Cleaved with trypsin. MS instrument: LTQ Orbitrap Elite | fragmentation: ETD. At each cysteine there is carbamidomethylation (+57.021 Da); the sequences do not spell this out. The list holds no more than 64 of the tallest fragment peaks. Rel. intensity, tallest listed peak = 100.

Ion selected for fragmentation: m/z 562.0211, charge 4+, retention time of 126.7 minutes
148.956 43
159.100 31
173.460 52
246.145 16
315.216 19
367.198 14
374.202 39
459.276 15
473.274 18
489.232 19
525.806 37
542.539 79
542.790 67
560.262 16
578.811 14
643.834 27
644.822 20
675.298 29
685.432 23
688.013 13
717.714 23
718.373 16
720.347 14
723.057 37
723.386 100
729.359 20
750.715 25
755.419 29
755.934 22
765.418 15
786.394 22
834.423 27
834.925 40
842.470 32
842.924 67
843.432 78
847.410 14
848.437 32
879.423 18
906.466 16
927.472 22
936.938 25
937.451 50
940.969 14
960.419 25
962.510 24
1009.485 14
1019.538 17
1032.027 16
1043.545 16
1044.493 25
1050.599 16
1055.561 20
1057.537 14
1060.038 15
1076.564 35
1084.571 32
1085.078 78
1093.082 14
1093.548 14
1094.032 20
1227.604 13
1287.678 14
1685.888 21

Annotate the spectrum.
159.100 = z1, 367.198 = z3, 765.418 = z7, 1084.571 = z9, 542.790 = z9++, 643.834 = z11++, 786.394 = z14++, 879.423 = z16++, 936.938 = z17++, 374.202 = c4, 489.232 = c5, 560.262 = c6, 675.298 = c7, 960.419 = c10, 847.410 = c16++, 1044.493 = c20++

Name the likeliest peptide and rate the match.
VGAEDADGIDMAYRVLADHAR (very high, 99%)

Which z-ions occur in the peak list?
z1, z3, z7, z9, z11, z14, z16 and z17.